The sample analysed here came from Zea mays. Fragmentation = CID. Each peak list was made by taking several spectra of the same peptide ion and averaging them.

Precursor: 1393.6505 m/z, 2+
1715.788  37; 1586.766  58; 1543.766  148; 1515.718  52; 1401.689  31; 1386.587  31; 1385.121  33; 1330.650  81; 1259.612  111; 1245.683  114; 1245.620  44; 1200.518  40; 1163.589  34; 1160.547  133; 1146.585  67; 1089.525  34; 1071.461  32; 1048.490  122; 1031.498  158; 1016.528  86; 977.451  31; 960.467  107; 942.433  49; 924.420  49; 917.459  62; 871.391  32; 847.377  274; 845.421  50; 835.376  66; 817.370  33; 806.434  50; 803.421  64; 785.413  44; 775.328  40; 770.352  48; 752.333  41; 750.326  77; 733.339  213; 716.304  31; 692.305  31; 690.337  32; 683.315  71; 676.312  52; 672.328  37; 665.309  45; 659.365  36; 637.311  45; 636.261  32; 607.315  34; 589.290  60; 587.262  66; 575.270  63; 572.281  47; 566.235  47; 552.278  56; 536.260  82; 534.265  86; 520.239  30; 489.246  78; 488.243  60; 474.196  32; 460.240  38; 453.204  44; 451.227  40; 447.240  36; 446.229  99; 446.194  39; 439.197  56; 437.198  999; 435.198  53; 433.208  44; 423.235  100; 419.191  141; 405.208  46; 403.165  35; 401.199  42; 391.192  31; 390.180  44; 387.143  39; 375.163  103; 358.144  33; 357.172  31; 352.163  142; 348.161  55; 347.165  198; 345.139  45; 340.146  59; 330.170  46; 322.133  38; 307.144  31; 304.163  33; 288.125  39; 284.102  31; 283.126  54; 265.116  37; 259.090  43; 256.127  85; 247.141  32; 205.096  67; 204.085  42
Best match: FGFVTMSTAEEANAAVEALNGTEVGDR - 99%
Modified residues: none; Elemental formula: C118H184N32O44S; Calculated monoisotopic mass: 2785.2865 Da; Bonds covered: 23 of 26; Order not fixed by the main ion series: F1-G2, G25-R27
Marked peaks: y3 347.165; y4 446.229; y5 575.270; y6 676.312; y7 733.339; y8 847.377; y9 960.467; y10 1031.498; y11 1160.547; y12 1259.612; y13 1330.650; y14 1401.689; y15 1515.718; y16 1586.766; y17 1715.788; b2 205.096; b3 352.163; b4 451.227; b5 552.278; b6 683.315; b7 770.352; b8 871.391; b9 942.433; b10 1071.461; b11 1200.518; y7-NH3 716.304; b5-H2O 534.265; b6-H2O 665.309; b7-H2O 752.333; b9-H2O 924.420; a4 423.235; prec-NH3²⁺ 1385.121; internal GFV 304.163; internal GFVT 405.208; internal VTMS 419.191; y4+i 447.240